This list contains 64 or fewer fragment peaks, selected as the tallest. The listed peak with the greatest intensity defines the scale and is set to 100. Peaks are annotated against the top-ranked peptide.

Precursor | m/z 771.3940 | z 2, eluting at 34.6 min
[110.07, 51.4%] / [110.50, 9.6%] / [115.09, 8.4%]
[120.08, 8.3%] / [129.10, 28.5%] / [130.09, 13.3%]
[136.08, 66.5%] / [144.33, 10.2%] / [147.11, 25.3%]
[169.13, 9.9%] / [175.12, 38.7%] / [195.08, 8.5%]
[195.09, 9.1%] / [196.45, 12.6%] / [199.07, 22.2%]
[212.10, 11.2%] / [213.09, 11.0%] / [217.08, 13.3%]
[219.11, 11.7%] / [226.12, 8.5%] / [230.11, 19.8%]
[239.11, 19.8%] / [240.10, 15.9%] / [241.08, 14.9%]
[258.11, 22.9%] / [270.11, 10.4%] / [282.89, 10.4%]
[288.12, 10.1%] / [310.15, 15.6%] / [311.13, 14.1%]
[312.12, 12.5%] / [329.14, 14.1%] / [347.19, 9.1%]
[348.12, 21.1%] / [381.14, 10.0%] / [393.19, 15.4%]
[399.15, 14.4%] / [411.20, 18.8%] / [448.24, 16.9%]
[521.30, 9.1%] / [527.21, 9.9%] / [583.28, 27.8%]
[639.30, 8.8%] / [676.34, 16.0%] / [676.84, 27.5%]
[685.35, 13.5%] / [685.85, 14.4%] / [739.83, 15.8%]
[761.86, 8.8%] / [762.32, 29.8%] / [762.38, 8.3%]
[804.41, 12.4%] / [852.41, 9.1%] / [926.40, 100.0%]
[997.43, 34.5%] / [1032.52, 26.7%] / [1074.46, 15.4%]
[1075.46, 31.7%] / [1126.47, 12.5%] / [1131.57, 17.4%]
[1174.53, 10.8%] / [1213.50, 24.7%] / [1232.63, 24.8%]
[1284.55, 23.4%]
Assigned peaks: 147.11 y1 +K; 347.19 y3 +AE; 448.24 y4 +T; 804.41 y7 +NIE; 1032.52 y9 +EV; 1131.57 y10 +V; 1232.63 y11 +T; 685.35 y12(2+) +H; 310.15 b3 +ATH; 411.20 b4 +T; 639.30 b6 +VE; 852.41 b8 +VN; 129.10 y1-18; 130.09 y1-17; 676.34 y12-18(2+); 393.19 b4-18; 762.38 precursor-18(2+); 110.07 imm. H; 685.85 y12(2+) M+1
Hits:
#1 ATHTVEVNIETAEK (very strong, 99%)
Formula: C65H108N18O25
Monoisotopic mass: 1540.7733 Da
Intensity explained: 29%
Protein match: Vesicle-fusing ATPase (NSF, A0A671XK59)
Organism: Sparus aurata
Neutral mass: 1540.773 Da
Further peaks fit a co-eluting peptide: QEASEAPMDSSYAR, 2+, precursor 771.33. Ions: 175.12 y1; 258.11 b2; 329.14 b3; 583.28 y5; 926.40 y8; 997.43 y9; 1126.47 y10; 1213.50 y11; 1284.55 y12

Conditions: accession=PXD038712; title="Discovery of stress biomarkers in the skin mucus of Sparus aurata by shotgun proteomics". The origin of the sample is Sparus aurata. Recorded for this sample: material: skin mucus; treatment: hypoxia. Cleavage enzyme: trypsin. The spectra were recorded on Q Exactive.